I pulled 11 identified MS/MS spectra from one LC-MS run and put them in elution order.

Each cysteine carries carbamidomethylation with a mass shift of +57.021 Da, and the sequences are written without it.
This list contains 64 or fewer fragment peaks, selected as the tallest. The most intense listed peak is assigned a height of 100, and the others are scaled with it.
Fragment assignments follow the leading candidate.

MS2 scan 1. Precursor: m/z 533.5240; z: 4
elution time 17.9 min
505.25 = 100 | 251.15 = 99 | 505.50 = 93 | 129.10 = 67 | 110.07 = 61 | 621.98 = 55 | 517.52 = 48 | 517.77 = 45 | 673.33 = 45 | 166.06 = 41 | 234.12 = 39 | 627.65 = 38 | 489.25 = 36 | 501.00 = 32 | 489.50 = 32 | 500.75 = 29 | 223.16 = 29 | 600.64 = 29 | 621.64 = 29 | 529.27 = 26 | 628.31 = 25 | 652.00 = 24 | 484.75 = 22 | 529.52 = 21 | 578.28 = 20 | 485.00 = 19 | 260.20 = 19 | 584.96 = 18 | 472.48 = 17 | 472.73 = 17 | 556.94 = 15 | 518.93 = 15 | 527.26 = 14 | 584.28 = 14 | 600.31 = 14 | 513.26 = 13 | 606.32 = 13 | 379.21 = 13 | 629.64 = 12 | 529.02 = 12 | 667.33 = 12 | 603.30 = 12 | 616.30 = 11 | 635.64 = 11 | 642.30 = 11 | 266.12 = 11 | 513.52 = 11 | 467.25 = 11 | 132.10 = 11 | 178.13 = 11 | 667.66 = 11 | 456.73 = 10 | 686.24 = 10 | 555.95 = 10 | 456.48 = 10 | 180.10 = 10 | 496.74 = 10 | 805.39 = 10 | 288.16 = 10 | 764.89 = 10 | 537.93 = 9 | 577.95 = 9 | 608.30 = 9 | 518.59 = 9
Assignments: immonium H (110.07), y1+ (132.10), a2+ (223.16), b2+ (251.15), y2+ (260.20), b3+ (379.21), y11+++ (467.25), y16++++ (505.25), y16++++ isotope (505.50), prec-CH4SO++++ (517.52), prec-CH4SO++++ isotope (517.77), prec-H2O++++ (529.02), prec-NH3++++ (529.27), prec-NH3++++ isotope (529.52), b13+++ (537.93), y13+++ (555.95), y14+++ (584.96), b5+ (603.30), y15+++ (627.65), b10++ (642.30), b16+++ (667.33), y16+++ (673.33), y12++ (764.89)
Candidates, best first:
  LHQSHEEREHAEKLM[Oxidation]KL, probability 0.99
Error: +1.3 ppm; Bonds covered: 10 of 16; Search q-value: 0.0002; Observed mass: 2130.067 Da

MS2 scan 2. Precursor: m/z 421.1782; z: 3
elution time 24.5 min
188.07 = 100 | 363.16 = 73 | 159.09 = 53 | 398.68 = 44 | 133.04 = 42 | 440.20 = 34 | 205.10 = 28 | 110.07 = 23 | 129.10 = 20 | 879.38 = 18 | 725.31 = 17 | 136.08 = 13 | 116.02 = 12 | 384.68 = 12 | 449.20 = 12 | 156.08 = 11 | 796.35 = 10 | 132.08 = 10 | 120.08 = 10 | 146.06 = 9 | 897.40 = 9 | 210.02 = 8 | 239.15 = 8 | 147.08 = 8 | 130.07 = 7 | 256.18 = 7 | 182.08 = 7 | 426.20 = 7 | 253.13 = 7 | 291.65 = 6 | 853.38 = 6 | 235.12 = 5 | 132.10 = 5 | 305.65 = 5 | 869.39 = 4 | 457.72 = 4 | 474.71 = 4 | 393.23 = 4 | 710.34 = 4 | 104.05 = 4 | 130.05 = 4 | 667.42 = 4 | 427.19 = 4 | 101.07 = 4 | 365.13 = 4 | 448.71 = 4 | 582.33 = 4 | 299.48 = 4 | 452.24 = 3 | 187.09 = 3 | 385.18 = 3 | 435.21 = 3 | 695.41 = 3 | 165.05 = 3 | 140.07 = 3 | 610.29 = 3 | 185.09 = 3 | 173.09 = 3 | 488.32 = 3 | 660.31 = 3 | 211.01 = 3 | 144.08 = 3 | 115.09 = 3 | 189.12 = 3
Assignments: immonium H (110.07), b2-NH3++ (120.08), immonium C(cam) (133.04), immonium W (159.09), internal AT (173.09), y1-H2O+ (187.09), y1+ (205.10), b2-NH3+ (239.15), b2+ (256.18), b5++ (305.65), b6++ (363.16), y2+ (365.13), b3+ (393.23), b7++ (398.68), b8-H2O++ (440.20), b8++ (449.20), b5+ (610.29), b6+ (725.31), b7+ (796.35), b8-H2O+ (879.38), b8+ (897.40)
Candidates, best first:
  VRHGCDATCW, probability 0.99
Error: -0.0 ppm; Bonds covered: 7 of 9; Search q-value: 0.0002; Observed mass: 1260.513 Da

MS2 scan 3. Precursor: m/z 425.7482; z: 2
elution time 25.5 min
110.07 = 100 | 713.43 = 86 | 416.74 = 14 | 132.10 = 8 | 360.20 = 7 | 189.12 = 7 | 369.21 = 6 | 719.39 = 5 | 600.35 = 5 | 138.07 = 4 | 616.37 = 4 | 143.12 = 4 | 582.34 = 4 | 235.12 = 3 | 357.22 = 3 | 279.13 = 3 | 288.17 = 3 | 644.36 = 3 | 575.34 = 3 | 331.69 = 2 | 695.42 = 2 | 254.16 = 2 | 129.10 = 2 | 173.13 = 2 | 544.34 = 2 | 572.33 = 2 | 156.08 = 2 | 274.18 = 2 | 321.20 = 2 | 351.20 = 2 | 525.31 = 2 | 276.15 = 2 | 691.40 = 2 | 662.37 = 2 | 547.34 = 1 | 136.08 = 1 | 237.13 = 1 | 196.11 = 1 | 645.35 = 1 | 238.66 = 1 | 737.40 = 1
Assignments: immonium H (110.07), y1+ (132.10), y2+ (189.12), b2+ (235.12), internal PR (254.16), y3+ (276.15), b5++ (288.17), b6++ (331.69), b7-H2O++ (351.20), y7++ (357.22), b7++ (360.20), prec-H2O++ (416.74), internal PRIAS (525.31), a5+ (547.34), b5+ (575.34), internal PRIASG (582.34), y6+ (616.37), b6-H2O+ (644.36), b6-NH3+ (645.35), b6+ (662.37), a7+ (691.40), y7-H2O+ (695.42), y7+ (713.43), b7+ (719.39)
Candidates, best first:
  HPRIASGL, probability 0.99
Error: -0.3 ppm; Bonds covered: 5 of 7; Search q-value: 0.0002; Observed mass: 849.482 Da

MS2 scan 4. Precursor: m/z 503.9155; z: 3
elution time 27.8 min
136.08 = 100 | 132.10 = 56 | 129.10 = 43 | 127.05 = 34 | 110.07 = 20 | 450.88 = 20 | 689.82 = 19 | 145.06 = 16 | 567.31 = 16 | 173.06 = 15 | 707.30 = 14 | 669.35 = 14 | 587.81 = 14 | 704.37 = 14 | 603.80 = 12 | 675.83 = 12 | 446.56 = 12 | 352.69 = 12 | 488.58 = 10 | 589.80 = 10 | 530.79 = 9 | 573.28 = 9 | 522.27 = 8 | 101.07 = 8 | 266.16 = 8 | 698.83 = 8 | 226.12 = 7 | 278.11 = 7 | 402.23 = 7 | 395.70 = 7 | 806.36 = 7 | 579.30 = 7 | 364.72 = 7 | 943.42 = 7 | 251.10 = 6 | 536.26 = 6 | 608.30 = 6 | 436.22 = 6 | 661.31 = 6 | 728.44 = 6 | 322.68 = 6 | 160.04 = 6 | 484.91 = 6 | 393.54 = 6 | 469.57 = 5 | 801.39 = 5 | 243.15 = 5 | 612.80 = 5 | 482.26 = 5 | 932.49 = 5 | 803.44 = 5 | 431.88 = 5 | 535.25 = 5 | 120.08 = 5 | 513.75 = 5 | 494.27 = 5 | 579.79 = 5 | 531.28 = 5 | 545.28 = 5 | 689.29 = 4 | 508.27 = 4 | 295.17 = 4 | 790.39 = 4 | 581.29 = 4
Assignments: immonium H (110.07), y1+ (132.10), immonium Y (136.08), a2+ (145.06), b2+ (173.06), internal NK (243.15), internal HK (266.16), internal YN (278.11), y2+ (295.17), y6++ (352.69), y7++ (402.23), internal KSGY (436.22), y11+++ (446.56), y12+++ (484.91), y9++ (530.79), internal YNKE (535.25), b9++ (536.26), y5+ (567.31), y10-NH3++ (579.30), y10++ (587.81), b11++ (608.30), y11++ (669.35), b6-H2O+ (689.29), b12++ (689.82), y6+ (704.37), b6+ (707.30), y7+ (803.44), b7+ (806.36), y8+ (932.49), b8+ (943.42)
Candidates, best first:
  GDYNKEVHKSGYL, probability 0.99
Error: -0.9 ppm; Bonds covered: 11 of 12; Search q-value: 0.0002; Observed mass: 1508.725 Da

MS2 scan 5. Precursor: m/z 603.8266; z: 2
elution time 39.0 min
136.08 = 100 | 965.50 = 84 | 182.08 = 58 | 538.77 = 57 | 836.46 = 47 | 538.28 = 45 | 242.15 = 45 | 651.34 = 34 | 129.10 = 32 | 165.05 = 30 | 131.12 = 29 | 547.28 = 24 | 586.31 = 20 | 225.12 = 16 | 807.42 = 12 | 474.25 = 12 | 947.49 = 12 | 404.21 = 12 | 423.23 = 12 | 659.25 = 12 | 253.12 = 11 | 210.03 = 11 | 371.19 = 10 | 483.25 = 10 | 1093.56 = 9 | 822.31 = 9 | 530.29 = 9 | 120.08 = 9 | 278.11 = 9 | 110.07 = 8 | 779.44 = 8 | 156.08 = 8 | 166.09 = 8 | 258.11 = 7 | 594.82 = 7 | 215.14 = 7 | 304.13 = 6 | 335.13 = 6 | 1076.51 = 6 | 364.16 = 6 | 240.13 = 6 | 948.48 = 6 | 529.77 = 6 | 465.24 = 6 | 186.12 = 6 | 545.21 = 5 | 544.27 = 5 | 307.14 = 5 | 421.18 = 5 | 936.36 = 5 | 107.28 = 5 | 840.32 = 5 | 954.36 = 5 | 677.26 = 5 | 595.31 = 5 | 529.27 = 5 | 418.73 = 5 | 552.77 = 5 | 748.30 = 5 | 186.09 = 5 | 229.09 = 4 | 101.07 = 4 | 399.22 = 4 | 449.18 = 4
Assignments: immonium Q (101.07), immonium F (120.08), y1+ (166.09), internal GK (186.12), b2-NH3+ (225.12), b2+ (242.15), internal QE (258.11), b3+ (371.19), y7++ (418.73), y3+ (423.23), y8-H2O++ (474.25), y8++ (483.25), y9-H2O++ (538.28), y9-NH3++ (538.77), y9++ (547.28), prec-H2O++ (594.82), prec-NH3++ (595.31), y5+ (651.34), y6+ (779.44), y7+ (836.46), y8-H2O+ (947.49), y8-NH3+ (948.48), y8+ (965.50), y9+ (1093.56)
Candidates, best first:
  IQEGKLDRTF, probability 0.99
Error: -1.5 ppm; Bonds covered: 7 of 9; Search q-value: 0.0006; Observed mass: 1205.639 Da

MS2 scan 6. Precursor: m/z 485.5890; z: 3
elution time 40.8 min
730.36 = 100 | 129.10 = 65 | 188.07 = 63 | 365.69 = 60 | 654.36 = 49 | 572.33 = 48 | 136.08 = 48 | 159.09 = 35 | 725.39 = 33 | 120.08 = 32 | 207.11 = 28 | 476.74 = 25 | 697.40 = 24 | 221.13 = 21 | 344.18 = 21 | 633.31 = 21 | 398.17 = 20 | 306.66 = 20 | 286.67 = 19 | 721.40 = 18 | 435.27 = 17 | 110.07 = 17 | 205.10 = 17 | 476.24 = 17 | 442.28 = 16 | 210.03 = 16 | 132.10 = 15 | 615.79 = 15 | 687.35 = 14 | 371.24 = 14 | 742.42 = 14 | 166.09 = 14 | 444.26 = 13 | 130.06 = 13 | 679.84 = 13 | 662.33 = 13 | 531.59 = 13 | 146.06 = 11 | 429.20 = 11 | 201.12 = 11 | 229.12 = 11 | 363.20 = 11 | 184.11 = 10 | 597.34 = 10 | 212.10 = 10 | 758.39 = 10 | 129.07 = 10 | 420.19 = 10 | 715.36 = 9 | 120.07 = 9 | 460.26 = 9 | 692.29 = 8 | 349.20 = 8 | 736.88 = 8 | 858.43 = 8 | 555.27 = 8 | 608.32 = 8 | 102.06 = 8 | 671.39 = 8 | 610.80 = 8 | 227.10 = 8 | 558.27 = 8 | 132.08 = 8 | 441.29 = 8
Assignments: immonium E (102.06), y1+ (132.10), b7++ (363.20), y7++ (365.69), b3+ (371.24), b5+ (597.34), y6+ (633.31), b6+ (654.36), b13++ (662.33), a7+ (697.40), b7+ (725.39), y7+ (730.36), y9+ (858.43)
Candidates, best first:
  TRLPEGAPARGCGL, probability 0.90
Error: -0.6 ppm; Bonds covered: 6 of 13; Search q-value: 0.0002; Observed mass: 1453.745 Da

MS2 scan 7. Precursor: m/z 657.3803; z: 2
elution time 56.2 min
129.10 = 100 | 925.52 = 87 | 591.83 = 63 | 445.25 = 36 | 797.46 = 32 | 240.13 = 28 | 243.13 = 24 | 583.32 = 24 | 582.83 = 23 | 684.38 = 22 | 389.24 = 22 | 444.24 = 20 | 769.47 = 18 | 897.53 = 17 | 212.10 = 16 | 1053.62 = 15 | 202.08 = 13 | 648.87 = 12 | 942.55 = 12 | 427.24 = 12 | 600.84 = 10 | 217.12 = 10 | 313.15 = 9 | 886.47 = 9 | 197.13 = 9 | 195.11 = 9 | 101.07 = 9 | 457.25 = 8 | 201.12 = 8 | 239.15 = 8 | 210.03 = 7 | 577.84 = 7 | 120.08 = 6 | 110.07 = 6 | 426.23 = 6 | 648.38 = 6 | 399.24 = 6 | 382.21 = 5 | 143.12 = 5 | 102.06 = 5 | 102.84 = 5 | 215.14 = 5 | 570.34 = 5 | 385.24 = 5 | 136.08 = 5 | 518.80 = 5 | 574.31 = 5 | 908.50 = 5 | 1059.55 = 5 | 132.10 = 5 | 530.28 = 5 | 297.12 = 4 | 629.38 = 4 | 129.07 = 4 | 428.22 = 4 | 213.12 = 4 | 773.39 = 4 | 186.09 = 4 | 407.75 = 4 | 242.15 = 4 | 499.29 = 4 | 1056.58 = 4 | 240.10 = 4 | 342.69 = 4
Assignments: immonium Q (101.07), immonium E (102.06), y1+ (132.10), b2+ (202.08), internal LQ (242.15), y2-H2O+ (243.13), b6++ (342.69), y3+ (389.24), b7++ (399.24), b4+ (457.25), y4-H2O+ (499.29), b9-NH3++ (518.80), b5+ (570.34), b10-H2O++ (582.83), b10-NH3++ (583.32), b10++ (591.83), prec-H2O++ (648.38), prec-NH3++ (648.87), b6+ (684.38), a7+ (769.47), b7+ (797.46), a8+ (897.53), b8-NH3+ (908.50), b8+ (925.52), b9+ (1053.62)
Candidates, best first:
  SNVRINLQKEI, probability 0.99
Error: -0.2 ppm; Bonds covered: 8 of 10; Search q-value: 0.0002; Observed mass: 1312.746 Da

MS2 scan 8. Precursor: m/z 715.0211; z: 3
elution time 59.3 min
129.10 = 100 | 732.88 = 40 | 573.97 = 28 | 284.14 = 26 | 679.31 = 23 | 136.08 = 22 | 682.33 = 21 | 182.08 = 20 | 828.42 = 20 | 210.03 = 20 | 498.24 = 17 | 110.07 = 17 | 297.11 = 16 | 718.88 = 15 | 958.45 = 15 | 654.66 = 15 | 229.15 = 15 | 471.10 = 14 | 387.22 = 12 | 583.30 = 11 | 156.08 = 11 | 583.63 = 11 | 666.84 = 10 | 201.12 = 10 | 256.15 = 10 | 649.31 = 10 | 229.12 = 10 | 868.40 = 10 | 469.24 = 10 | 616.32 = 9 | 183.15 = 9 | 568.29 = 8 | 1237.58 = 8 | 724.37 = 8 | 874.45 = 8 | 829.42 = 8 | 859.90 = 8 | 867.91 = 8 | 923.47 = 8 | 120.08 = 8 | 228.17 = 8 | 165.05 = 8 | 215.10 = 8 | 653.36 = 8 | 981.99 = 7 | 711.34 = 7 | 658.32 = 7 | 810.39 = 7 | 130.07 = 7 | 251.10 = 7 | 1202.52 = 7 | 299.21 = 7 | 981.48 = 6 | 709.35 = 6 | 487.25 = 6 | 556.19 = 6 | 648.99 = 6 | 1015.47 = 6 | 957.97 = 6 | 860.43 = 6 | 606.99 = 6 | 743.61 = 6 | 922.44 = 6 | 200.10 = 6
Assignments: immonium H (110.07), immonium Y (136.08), y1+ (182.08), b2+ (228.17), b5-NH3++ (256.15), y2+ (297.11), b3+ (299.21), internal PWVD (498.24), y10-H2O++ (649.31), y10++ (658.32), y5+ (679.31), prec-NH3+++ (709.35), b13-NH3++ (724.37), b13++ (732.88), b8+ (828.42), b15++ (874.45), y16++ (958.45), b17++ (981.48)
Candidates, best first:
  KVAQTGQDLKEEHPWVDY, probability 0.90
Error: +1.5 ppm; Bonds covered: 7 of 17; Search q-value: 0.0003; Observed mass: 2142.041 Da

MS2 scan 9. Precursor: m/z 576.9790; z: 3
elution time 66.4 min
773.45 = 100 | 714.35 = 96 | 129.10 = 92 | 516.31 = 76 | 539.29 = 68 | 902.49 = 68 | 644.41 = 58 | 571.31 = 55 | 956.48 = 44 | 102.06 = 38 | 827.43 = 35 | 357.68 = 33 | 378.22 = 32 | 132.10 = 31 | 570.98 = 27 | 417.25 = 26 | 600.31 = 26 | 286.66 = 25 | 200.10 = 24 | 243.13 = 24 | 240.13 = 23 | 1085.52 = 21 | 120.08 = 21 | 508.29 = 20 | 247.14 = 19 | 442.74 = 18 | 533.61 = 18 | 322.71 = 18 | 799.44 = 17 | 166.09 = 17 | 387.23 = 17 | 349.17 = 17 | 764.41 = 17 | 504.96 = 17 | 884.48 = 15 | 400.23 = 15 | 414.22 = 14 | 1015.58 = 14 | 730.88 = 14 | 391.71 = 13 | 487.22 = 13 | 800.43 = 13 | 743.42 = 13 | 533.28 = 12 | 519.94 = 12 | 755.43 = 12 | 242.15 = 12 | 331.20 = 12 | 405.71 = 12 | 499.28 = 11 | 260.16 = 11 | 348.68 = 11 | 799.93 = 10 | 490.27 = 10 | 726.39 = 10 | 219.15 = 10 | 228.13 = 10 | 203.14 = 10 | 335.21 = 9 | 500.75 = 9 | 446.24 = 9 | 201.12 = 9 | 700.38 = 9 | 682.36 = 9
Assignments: immonium E (102.06), y1+ (132.10), internal NL (228.13), y2-H2O+ (243.13), y5++ (322.71), b6-H2O++ (348.68), b6-NH3++ (349.17), b6++ (357.68), y6-H2O++ (378.22), y6++ (387.23), b7-NH3++ (405.71), b7++ (414.22), y3+ (417.25), y7-H2O++ (442.74), b4+ (487.22), y4-NH3+ (499.28), y12+++ (504.96), y8++ (508.29), y4+ (516.31), prec-H2O+++ (570.98), prec-NH3+++ (571.31), b5+ (600.31), y5+ (644.41), b6+ (714.35), y6-H2O+ (755.43), y6+ (773.45), a7+ (799.44), b7+ (827.43), y7-H2O+ (884.48), y7+ (902.49), b8+ (956.48), y8+ (1015.58), b9+ (1085.52)
Candidates, best first:
  TDRNLNLEEKVREL, probability 0.99
Error: -0.8 ppm; Bonds covered: 10 of 13; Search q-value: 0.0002; Observed mass: 1727.915 Da

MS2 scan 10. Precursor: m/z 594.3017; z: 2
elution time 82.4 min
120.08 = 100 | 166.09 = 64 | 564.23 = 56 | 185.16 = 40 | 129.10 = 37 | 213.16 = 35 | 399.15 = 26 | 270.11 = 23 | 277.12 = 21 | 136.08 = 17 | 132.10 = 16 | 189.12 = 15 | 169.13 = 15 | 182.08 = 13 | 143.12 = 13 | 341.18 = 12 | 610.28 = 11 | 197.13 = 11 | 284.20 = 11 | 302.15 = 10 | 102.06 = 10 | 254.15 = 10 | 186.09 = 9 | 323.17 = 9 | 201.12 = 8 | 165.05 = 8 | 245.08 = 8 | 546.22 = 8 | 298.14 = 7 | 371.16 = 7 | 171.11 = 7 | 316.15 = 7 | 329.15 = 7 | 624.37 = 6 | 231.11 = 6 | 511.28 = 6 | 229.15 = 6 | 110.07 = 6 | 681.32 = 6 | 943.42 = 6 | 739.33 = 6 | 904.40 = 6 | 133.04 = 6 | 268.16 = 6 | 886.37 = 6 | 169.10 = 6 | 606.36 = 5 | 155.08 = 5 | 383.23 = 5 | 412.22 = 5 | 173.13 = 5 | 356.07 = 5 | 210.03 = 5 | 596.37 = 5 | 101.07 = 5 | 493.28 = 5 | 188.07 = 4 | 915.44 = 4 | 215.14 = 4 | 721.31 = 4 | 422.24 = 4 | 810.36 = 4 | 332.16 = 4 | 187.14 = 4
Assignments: immonium E (102.06), immonium F (120.08), internal PG (155.08), y1+ (166.09), internal AP (169.10), internal PV-CO (169.13), a2+ (185.16), internal PV (197.13), b2+ (213.16), internal DE (245.08), internal PVG (254.15), internal APV (268.16), internal PGD (270.11), y2-H2O+ (277.12), b3+ (284.20), internal PVGS (341.18), internal PGDE (399.15), y5-H2O+ (546.22), y5+ (564.23), a7+ (596.37), b7-H2O+ (606.36), b7+ (624.37), y9+ (904.40)
Candidates, best first:
  VIAPVGSPGDEF, probability 0.90
Error: +1.6 ppm; Bonds covered: 4 of 11; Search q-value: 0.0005; Observed mass: 1186.589 Da

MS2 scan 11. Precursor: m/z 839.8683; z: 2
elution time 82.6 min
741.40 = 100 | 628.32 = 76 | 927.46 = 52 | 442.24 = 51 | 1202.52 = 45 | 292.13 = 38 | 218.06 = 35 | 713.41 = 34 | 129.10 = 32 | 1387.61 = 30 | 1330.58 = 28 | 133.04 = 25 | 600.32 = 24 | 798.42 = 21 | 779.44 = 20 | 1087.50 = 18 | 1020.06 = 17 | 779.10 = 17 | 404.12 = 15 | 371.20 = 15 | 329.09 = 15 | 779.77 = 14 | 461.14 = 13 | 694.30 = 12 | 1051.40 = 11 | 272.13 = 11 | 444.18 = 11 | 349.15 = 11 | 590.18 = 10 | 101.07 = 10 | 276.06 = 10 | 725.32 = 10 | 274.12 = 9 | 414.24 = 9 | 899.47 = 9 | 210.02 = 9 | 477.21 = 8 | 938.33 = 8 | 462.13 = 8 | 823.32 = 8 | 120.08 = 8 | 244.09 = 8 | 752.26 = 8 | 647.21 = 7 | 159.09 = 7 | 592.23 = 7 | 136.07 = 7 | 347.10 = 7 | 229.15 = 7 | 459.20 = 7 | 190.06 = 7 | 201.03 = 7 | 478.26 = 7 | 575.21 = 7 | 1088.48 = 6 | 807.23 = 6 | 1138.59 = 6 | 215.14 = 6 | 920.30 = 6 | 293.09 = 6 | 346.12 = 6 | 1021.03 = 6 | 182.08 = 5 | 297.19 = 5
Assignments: immonium Q (101.07), immonium C(cam) (133.04), immonium W (159.09), internal GC-CO (190.06), internal GC (218.06), internal DQ (244.09), b2+ (272.13), y2-H2O+ (274.12), internal CD (276.06), y2+ (292.13), internal GEC-H2O (329.09), internal QGC (346.12), internal GEC (347.10), y3+ (349.15), b3+ (371.20), internal CDQ (404.12), a4+ (414.24), b4+ (442.24), y4-H2O+ (459.20), internal CDQG (461.14), internal GECD (462.13), y4+ (477.21), y5-NH3+ (575.21), y5+ (592.23), a5+ (600.32), b5+ (628.32), b12++ (694.30), a6+ (713.41), b6+ (741.40), y6+ (752.26), b7+ (798.42), a8+ (899.47), b8+ (927.46), y8+ (938.33), y9+ (1051.40), b9+ (1087.50), b10+ (1202.52), b11+ (1330.58), b12+ (1387.61)
Candidates, best first:
  RDVAWLGECDQGCL, probability 0.99
Error: -1.1 ppm; Bonds covered: 11 of 13; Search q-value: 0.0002; Observed mass: 1677.722 Da

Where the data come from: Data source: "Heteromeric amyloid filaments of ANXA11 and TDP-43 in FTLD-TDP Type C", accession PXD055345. Species of origin: Homo sapiens. Recorded for this sample: material: prefrontal cortex, sarkosyl-insoluble filament extract; clinical group: FTLD-TDP type C; extract: sarkosyl-insoluble, chymotrypsin digest; fraction: 2. Proteolytic enzyme: chymotrypsin. Instrument: Q Exactive Plus (fragmentation by HCD).